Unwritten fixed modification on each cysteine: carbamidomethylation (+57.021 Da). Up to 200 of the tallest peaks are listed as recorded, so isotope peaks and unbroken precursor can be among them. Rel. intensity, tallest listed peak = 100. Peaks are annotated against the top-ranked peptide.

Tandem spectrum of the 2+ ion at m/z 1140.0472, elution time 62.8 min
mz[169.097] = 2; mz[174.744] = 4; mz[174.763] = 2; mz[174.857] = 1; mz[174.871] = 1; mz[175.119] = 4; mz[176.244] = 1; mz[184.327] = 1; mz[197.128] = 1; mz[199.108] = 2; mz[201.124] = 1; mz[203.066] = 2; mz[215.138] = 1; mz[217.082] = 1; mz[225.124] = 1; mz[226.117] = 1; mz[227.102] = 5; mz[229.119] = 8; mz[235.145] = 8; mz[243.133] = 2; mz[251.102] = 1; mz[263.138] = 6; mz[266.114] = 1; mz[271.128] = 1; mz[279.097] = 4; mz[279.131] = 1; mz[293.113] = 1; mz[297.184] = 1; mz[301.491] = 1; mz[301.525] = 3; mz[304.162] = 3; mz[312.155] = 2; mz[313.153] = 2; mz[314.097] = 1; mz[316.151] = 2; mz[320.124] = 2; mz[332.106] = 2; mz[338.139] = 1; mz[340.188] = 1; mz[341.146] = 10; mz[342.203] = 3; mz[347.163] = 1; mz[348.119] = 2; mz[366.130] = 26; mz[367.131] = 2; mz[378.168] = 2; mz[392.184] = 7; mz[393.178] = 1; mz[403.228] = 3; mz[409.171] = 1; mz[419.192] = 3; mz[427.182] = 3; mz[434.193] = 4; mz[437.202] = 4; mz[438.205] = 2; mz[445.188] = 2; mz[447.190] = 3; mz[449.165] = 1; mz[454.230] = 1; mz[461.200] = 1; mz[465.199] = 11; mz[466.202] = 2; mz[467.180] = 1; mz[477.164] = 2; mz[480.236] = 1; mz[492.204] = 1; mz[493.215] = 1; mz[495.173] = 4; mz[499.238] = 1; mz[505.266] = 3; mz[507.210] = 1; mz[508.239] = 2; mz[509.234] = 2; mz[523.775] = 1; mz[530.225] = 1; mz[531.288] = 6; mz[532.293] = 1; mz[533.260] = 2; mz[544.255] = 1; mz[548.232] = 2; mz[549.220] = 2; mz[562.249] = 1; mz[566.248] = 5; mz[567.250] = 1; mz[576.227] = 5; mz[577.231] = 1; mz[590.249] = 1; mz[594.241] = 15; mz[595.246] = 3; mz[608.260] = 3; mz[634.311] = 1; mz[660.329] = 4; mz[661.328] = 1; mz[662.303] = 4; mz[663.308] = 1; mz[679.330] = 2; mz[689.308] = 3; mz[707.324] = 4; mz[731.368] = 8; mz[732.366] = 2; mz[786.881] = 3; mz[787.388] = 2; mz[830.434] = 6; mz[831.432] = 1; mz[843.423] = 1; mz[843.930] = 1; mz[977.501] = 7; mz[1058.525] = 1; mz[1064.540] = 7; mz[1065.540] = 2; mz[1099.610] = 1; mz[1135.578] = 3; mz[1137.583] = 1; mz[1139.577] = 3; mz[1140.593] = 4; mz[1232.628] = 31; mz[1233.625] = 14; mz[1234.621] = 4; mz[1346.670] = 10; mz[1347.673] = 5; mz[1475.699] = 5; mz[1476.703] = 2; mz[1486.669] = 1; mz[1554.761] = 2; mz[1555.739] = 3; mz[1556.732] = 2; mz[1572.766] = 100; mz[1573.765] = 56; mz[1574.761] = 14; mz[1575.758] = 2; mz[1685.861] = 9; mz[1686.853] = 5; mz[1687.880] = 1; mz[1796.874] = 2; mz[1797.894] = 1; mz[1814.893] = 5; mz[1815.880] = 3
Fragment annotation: y_1 +R = 175.119; y_2 +E = 304.162; y_3 +V = 403.228; y_4 +Q = 531.288; y_5 +E = 660.329; y_6 +A = 731.368; y_7 +V = 830.434; y_8 +F = 977.501; y_9 +S = 1064.540; y_10 +A = 1135.578; y_11 +P = 1232.628; y_12 +N = 1346.670; y_13 +E = 1475.699; y_14 +P = 1572.766; y_14++ = 786.881; y_15 +L = 1685.861; y_15++ = 843.423; y_16 +E = 1814.893; b_2 +SD = 203.066; b_3 +Y = 366.130; b_4 +V = 465.199; b_5 +E = 594.241; b_6 +L = 707.324; y_14-H2O = 1554.761; y_14-NH3 = 1555.739; y_16-H2O = 1796.874; b_3-H2O = 348.119; b_4-H2O = 447.190; b_5-H2O = 576.227; b_6-H2O = 689.308; a_3 = 338.139; a_4 = 437.202; a_5 = 566.248; a_6 = 679.330; PA internal = 169.097; PE-CO internal = 199.108; VE-CO internal = 201.124; EL-CO internal = 215.138; EL-H2O internal = 225.124; PE internal = 227.102; VE internal = 229.119; YV-CO internal = 235.145; EL internal = 243.133; DY-CO internal = 251.102; YV internal = 263.138; DY internal = 279.097; ELP internal = 340.188; PEN internal = 341.146; VEL internal = 342.203; DYV internal = 378.168; YVE internal = 392.184; LPEN internal = 454.230; YVEL internal = 505.266; DYVE internal = 507.210; PENPA internal = 509.234; b_3 isotope = 367.131; a_4 isotope = 438.205; b_4 isotope = 466.202; y_4 isotope = 532.293; a_5 isotope = 567.250; b_5-H2O isotope = 577.231; b_5 isotope = 595.246; y_5 isotope = 661.328; y_6 isotope = 732.366; y_14++ isotope = 787.388; y_7 isotope = 831.432; y_15++ isotope = 843.930; y_9 isotope = 1065.540; y_11 isotope = 1233.625; y_11 2nd isotope = 1234.621; y_12 isotope = 1347.673; y_13 isotope = 1476.703; y_14-NH3 isotope = 1556.732; y_14 isotope = 1573.765; y_14 2nd isotope = 1574.761; y_14 3rd isotope = 1575.758; y_15 isotope = 1686.853
Leading candidate: SDYVELPENPASFVAEQVER - 0.99
Chemical formula: C100H151N25O36; Mass error: +2.0 ppm; Precursor neutral mass: 2278.080 Da; Residues whose order the peaks leave open: S1-D2

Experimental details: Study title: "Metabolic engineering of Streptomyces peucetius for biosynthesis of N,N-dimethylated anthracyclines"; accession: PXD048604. Organism(s): Streptomyces peucetius subsp. caesius. enzyme=trypsin. MS instrument: Q Exactive HF | fragmentation: HCD.